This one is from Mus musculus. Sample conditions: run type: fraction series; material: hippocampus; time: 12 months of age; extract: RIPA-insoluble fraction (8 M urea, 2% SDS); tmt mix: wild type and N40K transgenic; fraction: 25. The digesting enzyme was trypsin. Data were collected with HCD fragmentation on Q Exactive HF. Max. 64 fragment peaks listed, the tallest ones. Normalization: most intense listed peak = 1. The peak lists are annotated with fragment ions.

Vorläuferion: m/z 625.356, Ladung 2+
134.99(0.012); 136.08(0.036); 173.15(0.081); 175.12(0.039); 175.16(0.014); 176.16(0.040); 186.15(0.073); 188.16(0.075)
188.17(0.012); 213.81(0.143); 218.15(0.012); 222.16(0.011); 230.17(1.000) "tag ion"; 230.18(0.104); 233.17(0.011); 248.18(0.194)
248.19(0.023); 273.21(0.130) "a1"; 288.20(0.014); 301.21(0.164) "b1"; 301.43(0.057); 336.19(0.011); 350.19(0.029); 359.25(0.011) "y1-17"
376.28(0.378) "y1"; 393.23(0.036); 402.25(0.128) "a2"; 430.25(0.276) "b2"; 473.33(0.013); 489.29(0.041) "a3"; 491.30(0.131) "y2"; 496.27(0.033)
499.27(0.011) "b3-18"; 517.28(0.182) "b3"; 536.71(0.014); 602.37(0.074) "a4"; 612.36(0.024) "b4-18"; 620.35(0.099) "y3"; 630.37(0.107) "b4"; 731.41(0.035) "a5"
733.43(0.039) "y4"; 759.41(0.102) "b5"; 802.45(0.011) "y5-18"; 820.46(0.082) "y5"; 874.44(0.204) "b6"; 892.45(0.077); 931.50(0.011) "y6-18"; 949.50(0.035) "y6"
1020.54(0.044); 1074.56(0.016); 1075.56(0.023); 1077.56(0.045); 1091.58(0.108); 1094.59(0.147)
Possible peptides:
1. [+229.1629]-AESLEDK[+229.1629] (confidence 99%)
Mods: a TMT 6/10/11-plex tag on the N-terminus and a TMT 6/10/11-plex tag on K7
Monoisotopic mass: 1248.6967 Da
Measured neutral mass: 1248.697 Da
Order taken from the database: none